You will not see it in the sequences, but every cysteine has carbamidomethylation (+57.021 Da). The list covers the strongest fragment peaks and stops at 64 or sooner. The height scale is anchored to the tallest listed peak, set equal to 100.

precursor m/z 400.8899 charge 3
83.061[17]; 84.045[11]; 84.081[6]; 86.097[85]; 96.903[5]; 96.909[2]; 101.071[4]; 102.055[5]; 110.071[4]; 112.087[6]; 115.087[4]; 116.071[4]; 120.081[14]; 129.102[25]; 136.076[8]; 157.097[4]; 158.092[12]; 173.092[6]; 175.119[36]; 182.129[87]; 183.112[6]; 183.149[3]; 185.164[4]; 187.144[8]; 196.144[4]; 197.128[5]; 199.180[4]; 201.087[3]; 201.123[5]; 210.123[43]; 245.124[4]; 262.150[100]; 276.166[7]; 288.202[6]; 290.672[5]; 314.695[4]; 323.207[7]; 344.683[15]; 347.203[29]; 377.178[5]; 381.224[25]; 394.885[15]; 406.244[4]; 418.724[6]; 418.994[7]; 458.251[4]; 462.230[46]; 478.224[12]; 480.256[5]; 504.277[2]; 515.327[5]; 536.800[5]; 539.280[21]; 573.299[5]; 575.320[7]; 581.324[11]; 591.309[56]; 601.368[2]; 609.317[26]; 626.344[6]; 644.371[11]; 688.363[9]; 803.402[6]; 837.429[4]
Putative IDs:
* QLRPMIDATR 99%
Elemental formula: C50H89N17O15S | Bond coverage: 8 of 9 | Residues the ladder does not order: P4-M5
Labelled peaks: imm(Q-NH3) (84.045), imm(L/I) (86.097), a1+ (101.071), imm(R-NH3) (112.087), y1-NH3+ (158.092), y1+ (175.119), y2+ (276.166), y3+ (347.203), b3-NH3+ (381.224), p-H2O+++ (394.885), b7-H2O++ (418.724), y4+ (462.230), y8++ (480.256), y9++ (536.800), y5+ (575.320), b5-NH3+ (609.317), b5+ (626.344), y7+ (803.402), b7-NH3+ (837.429)

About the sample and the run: Sample source (organism): Phormidium sp. OSCR. Sample details: material: cell pellet; treatment: 13C-bicarbonate (2% 13C); setting: stirred photobioreactor, 16:8 h light:dark. Proteolysis was carried out with trypsin. Which instrument and fragmentation? Q Exactive and HCD.